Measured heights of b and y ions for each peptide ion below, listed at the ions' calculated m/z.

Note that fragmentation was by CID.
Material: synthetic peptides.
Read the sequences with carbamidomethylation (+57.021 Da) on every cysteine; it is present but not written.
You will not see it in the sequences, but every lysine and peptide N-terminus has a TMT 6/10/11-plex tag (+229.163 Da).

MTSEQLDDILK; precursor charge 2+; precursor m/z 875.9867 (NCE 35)
361.211	16	b1
376.276	84	y1
462.258	11	b2
473.295	21	y6^2
489.360	29	y2
549.290	11	b3
601.845	8	y8^2
602.444	100	y3
645.361	7	y9^2
678.333	33	b4
695.885	10	y10^2
717.471	74	y4
806.392	40	b5
832.498	85	y5
919.476	19	b6
945.582	21	y6
1034.503	70	b7
1073.640	18	y7
1149.530	97	b8
1202.683	10	y8
1262.614	23	b9
1289.715	14	y9
1375.698	27	b10
1390.763	22	y10

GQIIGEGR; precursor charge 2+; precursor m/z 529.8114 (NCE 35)
175.119	6	y1
232.140	67	y2
287.192	6	b1
361.183	2	y3
415.250	28	b2
418.204	8	y4
641.418	37	b4
644.373	8	y6
698.440	18	b5
772.431	5	y7
827.482	100	b6
884.504	16	b7

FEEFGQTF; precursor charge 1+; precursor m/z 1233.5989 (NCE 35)
377.239	4	b1
506.281	21	b2
635.324	42	b3
782.392	36	b4
839.414	30	b5
857.368	2	y7
967.472	100	b6
1068.520	69	b7